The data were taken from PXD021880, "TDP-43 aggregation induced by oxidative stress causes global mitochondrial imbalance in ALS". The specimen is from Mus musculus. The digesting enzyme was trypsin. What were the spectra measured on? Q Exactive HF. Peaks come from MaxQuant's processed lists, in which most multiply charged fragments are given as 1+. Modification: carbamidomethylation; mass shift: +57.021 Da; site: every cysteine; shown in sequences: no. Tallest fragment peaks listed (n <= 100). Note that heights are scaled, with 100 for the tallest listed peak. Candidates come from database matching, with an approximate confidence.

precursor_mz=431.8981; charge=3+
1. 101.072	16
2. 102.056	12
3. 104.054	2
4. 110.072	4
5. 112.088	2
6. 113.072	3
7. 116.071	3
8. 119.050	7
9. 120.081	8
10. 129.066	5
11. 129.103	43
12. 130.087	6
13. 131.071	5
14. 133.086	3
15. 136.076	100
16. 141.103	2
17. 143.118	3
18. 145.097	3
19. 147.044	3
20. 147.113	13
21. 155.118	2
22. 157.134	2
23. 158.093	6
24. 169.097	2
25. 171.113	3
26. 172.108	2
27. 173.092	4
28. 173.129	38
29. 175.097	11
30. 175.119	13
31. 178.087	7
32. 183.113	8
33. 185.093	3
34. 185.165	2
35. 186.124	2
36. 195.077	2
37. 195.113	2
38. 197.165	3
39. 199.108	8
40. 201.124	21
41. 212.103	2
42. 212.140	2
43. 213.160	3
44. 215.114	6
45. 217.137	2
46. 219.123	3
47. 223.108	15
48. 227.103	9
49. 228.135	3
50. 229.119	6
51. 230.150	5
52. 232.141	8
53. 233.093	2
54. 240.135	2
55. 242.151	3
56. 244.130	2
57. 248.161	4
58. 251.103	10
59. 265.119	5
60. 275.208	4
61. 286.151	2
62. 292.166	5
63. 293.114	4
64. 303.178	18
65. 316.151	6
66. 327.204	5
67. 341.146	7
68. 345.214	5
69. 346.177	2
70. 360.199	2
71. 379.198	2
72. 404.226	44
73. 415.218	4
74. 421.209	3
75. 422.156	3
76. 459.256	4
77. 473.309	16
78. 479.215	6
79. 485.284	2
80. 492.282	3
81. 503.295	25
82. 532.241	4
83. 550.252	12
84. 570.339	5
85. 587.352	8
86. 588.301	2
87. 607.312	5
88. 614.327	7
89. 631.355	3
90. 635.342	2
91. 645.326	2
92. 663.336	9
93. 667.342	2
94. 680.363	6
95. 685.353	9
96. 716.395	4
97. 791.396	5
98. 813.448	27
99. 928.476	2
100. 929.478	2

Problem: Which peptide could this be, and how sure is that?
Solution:
1. KYEELQVTAGR [99%]

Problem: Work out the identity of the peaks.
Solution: y(1) +R (175.12); y(2) +G (232.14); y(3) +A (303.18); y(4) +T (404.23); y(5) +V (503.30); y(6) +Q (631.36); b(2) +KY (292.17); b(3) +E (421.21); b(4) +E (550.25); b(5) +L (663.34); b(6) +Q (791.40); y(1)-NH3 (158.09); y(2)-NH3 (215.11); y(3)-NH3 (286.15); y(5)-H2O (485.28); y(6)-NH3 (614.33); b(4)-H2O (532.24); b(5)-H2O (645.33); a(5) (635.34); internal-YEE (422.16); immonium Q (101.07); immonium E (102.06); immonium R-NH3 (112.09); immonium Y (136.08)

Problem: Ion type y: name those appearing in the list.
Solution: y1, y2, y3, y4, y5 and y6.